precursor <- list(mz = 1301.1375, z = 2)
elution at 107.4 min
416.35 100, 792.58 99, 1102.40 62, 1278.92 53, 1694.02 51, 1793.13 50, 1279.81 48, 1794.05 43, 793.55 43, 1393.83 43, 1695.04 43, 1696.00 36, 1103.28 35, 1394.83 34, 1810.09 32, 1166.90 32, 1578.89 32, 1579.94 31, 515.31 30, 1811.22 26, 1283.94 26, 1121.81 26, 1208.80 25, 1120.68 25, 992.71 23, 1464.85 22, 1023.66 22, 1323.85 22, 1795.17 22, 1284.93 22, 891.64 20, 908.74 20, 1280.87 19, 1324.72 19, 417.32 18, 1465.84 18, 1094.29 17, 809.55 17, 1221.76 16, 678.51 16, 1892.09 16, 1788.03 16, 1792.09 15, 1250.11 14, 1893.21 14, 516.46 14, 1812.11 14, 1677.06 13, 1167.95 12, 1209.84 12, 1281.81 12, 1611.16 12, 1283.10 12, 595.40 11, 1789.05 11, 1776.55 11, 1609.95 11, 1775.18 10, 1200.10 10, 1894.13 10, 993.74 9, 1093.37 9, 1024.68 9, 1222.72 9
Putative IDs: not identified

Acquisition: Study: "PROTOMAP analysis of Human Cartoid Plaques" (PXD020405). Species: Homo sapiens. Sample details: material: carotid atherosclerotic plaque tissue; clinical group: carotid atherosclerosis; method: SDS-PAGE in-gel tryptic digest, label-free LC-MS/MS; fraction: gel band 1. Proteolysis: trypsin. Method used for fragmentation: CID. Fragment tolerance: 0.5 m/z.